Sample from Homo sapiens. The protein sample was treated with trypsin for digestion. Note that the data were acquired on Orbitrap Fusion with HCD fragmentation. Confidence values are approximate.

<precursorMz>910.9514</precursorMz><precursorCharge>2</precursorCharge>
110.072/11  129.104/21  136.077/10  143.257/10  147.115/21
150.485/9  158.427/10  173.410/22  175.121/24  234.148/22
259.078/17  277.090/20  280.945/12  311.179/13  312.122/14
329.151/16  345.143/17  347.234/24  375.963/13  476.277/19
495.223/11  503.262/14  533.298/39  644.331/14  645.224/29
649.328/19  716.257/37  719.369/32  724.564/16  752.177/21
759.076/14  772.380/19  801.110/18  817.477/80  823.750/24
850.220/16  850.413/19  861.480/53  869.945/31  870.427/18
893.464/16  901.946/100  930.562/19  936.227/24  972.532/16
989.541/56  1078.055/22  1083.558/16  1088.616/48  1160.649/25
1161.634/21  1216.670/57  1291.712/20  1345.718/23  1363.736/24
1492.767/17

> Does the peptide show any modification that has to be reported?
Yes. Present: oxidation on M4.

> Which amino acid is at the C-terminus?
K (lysine).

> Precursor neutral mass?
Neutral mass: 1819.888 Da; formula: (m/z − 1.00728) × 2.

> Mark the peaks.
901.946 -> prec-H2O++; 1216.670 -> y12; 989.541 -> y9; 861.480 -> y8; 1088.616 -> y10; 533.298 -> y5; 716.257 -> b7-NH3; 645.224 -> b6-NH3; 347.234 -> y3; 1345.718 -> y13; 234.148 -> y2; 147.115 -> y1; 129.104 -> y1-H2O; 277.090 -> int. EM[Oxidation]; 476.277 -> y4; 1492.767 -> y14; 259.078 -> int. EM[Oxidation]-H2O; 329.151 -> b3; 312.122 -> b3-NH3; 644.331 -> y6-NH3

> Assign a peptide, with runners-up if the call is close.
1. QAEM[Oxidation]EGAVQSIQGELSK	very high

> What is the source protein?
Caveolae-associated protein 1 (CAVIN1, Q6NZI2), residues 79 to 95.